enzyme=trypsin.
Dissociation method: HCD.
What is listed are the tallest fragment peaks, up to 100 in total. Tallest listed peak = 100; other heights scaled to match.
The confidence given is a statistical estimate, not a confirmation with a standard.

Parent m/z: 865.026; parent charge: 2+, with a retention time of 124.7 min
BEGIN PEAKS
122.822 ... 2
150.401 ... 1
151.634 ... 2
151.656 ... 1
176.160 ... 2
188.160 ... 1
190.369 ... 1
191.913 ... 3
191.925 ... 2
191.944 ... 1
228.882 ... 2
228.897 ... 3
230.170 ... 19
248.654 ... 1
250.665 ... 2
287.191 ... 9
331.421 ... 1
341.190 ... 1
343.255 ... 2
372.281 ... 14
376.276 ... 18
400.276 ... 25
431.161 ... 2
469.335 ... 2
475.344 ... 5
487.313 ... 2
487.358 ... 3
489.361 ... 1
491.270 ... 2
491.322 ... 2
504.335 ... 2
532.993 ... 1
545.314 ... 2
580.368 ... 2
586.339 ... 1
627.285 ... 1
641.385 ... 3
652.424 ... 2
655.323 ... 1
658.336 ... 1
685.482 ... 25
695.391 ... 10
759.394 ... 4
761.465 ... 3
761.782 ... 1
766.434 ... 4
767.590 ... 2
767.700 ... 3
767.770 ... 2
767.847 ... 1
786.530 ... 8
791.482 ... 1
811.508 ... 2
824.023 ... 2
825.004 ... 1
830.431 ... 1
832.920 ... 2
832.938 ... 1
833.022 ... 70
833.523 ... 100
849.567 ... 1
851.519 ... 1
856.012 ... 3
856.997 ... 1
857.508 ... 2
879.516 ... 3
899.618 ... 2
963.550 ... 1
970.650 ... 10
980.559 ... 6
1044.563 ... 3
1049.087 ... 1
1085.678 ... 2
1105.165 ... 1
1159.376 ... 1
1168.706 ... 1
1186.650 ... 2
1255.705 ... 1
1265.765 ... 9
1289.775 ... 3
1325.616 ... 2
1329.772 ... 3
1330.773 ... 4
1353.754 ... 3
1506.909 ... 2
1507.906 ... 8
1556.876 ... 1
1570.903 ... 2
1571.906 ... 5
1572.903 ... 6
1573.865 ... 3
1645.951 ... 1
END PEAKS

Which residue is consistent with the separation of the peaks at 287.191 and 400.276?
Here the gap is 113.085, a match for leucine or isoleucine (L/I) with its residue mass of 113.084.

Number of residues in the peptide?
12 amino acid residues.

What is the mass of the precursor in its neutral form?
First m/z − 1.00728, then × 2: 1728.037 Da.

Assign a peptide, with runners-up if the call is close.
[TMT6plex]-GLPM[Oxidation]DALTPLVK[TMT6plex] - 99%

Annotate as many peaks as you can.
m/z 230.170: whole tag
m/z 287.191: b1
m/z 372.281: a2
m/z 376.276: y1
m/z 400.276: b2
m/z 431.161: int. PM[Oxidation]DA
m/z 469.335: a3
m/z 475.344: y2
m/z 580.368: b4-64
m/z 685.482: y4
m/z 695.391: b5-64
m/z 759.394: b5
m/z 766.434: b6-64
m/z 786.530: y5
m/z 830.431: b6
m/z 833.022: precursor-64^2+
m/z 833.523: precursor-64^2+ iso1
m/z 856.012: precursor-18^2+
m/z 879.516: b7-64
m/z 899.618: y6
m/z 970.650: y7
m/z 980.559: b8-64
m/z 1044.563: b8
m/z 1085.678: y8
m/z 1265.765: y10-64
m/z 1289.775: b11-64
m/z 1329.772: y10
m/z 1330.773: y10 iso1
m/z 1353.754: b11

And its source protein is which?
UDP-N-acetylmuramoylalanine--D-glutamate ligase (murD, A0AAX0K3Y9), residues 360 to 371.